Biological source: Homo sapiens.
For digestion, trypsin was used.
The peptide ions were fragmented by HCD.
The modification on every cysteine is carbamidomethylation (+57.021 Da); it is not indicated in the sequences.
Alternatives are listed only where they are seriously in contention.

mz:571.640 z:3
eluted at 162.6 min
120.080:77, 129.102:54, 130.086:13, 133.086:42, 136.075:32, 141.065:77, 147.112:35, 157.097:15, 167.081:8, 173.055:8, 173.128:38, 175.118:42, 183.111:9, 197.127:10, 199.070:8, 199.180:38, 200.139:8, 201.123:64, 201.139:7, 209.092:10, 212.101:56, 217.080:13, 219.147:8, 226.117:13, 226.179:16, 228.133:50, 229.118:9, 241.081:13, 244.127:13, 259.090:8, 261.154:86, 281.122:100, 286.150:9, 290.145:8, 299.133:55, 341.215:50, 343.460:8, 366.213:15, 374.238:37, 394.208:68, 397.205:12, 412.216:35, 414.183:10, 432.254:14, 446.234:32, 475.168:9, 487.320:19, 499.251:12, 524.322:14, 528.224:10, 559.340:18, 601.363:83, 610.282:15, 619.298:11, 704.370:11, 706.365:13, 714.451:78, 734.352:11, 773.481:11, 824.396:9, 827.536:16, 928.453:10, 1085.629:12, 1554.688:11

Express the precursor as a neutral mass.
Subtract 1.00728 from the m/z and multiply the result by 3: 1711.898 Da.

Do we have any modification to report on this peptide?
Yes, it carries carbamylation on the N-terminus.

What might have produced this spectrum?
[Carbamyl]-PASISEEELLNLINK
Est. probability: 0.99

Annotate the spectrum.
129.10 y1-H2O, 130.09 y1-NH3, 141.07 b1, 147.11 y1, 173.13 int SI-CO, 183.11 int SI-H2O, 199.07 int SE-H2O, 200.14 int LN-CO, 201.12 int SI, 212.10 b2, 217.08 int SE, 228.13 int LN, 241.08 int EE-H2O, 244.13 y2-NH3, 259.09 int EE, 261.15 y2, 281.12 b3-H2O, 299.13 b3, 341.22 int LLN, 374.24 y3, 394.21 b4-H2O, 412.22 b4, 475.17 int SEEE, 487.32 y4, 499.25 b5, 601.36 y5, 610.28 b6-H2O, 714.45 y6, 827.54 y7, 1085.63 y9

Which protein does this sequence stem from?
Bifunctional methylenetetrahydrofolate dehydrogenase/cyclohydrolase, mitochondrial (MTHFD2, P13995), residues 105 to 119.

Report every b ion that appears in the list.
b1, b2, b3, b4 and b5.